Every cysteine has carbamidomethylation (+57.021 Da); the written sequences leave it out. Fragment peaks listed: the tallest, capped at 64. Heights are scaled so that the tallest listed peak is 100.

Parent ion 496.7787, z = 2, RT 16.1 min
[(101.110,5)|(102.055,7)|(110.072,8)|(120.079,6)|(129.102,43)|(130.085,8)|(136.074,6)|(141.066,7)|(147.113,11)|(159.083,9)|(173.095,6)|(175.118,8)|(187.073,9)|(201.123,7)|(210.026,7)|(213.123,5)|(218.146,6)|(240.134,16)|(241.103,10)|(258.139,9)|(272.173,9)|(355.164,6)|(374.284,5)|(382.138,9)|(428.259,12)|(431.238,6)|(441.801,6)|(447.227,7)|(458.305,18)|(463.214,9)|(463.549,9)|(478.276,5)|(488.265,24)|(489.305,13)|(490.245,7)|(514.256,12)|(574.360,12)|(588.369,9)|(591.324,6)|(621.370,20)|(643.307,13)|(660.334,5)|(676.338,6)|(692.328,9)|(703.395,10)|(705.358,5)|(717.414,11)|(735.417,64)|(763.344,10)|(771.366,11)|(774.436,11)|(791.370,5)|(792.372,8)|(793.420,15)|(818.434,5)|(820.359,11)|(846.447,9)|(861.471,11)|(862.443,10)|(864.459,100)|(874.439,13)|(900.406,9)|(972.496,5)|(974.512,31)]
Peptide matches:
1. KENYAVLR	confident
PTMs: none | Monoisotopic mass: 991.5451 Da | Matched intensity: 37% | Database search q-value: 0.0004 | Observed mass: 991.543 Da | Order taken from the database: A5-V6
Ions assigned:
102.055 → imm(E)
136.074 → imm(Y)
175.118 → y1
240.134 → b2-H2O
355.164 → b3-NH3
458.305 → y4
488.265 → parent-NH3^2
621.370 → y5
705.358 → b6
735.417 → y6
818.434 → b7
846.447 → y7-H2O
864.459 → y7

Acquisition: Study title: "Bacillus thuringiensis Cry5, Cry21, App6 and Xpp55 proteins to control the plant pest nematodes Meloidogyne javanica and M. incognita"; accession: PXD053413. The sample under study is from Bacillus thuringiensis. Protease for the digest: trypsin. Mass spectrometer used: TripleTOF 6600.